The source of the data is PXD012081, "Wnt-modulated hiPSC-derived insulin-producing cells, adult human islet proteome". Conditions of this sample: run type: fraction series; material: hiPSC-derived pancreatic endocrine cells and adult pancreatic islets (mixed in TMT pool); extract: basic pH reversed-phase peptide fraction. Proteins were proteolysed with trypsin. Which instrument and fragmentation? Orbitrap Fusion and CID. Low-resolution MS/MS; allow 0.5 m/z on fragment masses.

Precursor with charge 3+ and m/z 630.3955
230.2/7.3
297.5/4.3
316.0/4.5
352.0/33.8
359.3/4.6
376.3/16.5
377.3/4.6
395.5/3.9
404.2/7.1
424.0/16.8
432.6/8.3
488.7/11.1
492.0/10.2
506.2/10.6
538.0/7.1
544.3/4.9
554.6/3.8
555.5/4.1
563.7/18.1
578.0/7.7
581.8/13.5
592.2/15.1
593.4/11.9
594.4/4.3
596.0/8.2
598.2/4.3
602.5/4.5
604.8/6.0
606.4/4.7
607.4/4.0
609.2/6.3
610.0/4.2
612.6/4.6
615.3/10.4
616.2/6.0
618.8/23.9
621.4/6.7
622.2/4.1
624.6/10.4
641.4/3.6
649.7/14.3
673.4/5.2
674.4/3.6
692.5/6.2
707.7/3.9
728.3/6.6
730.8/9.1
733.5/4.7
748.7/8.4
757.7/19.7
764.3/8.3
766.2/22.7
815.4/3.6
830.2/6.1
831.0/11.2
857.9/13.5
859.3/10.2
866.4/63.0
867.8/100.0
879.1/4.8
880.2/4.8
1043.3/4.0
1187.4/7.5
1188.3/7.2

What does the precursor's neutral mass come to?
That works out to 1888.165 Da: (m/z − 1.00728) × 3.

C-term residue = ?
K, that is, lysine.

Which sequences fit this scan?
1) (+229.16)-EANAISVELK(+229.16)K(+229.16) | 99%

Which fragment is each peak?
- 376.3: y1
- 377.3: y1 13C
- 424.0: y3^2
- 488.7: y4^2
- 538.0: y5^2
- 544.3: b3
- 581.8: y6^2
- 615.3: b4
- 624.6: prec-H2O^3
- 673.4: y8^2
- 728.3: b5
- 730.8: y9^2
- 733.5: y2
- 748.7: b10-H2O^2
- 757.7: b10^2
- 766.2: y10^2
- 815.4: b6

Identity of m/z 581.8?
Peak m/z 581.8 -> y6^2: the last 6 residues (SVELKK), charge 2+.